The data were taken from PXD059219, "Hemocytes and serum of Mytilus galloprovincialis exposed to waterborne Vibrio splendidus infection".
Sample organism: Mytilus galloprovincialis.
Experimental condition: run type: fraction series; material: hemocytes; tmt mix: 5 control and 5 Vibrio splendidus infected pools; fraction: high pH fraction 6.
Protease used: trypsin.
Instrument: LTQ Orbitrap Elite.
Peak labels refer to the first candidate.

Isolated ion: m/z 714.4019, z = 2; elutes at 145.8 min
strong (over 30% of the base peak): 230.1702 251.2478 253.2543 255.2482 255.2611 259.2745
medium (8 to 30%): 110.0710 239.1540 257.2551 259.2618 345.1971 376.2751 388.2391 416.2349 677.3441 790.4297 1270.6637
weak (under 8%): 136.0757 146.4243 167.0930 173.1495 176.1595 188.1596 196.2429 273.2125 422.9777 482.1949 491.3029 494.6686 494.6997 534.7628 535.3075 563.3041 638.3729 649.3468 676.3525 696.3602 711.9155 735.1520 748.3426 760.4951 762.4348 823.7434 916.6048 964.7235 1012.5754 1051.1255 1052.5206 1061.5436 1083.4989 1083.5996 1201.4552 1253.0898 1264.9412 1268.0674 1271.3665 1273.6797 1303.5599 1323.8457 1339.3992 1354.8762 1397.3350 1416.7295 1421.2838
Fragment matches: 376.2751 y1 +K(+229.16), 491.3029 y2 +D, 638.3729 y3 +F, 1012.5754 y6 +FNL, 1083.5996 y7 +A, 345.1971 b1 +(+229.16)-D, 416.2349 b2 +A, 563.3041 b3 +F, 677.3441 b4 +N, 790.4297 b5 +L, 1052.5206 b7 +FD, 388.2391 a2, 535.3075 a3, 649.3468 a4, 762.4348 a5, 230.1702 cleaved tag
ID: (+229.16)-DAFNLFDK(+229.16)
Conf.: very high
Formula: C61[13C]8H104N12[15N]2O18; Error: +2.1 ppm; Bond coverage: 7 of 7; Organism: Mytilus galloprovincialis; Precursor neutral mass: 1426.789 Da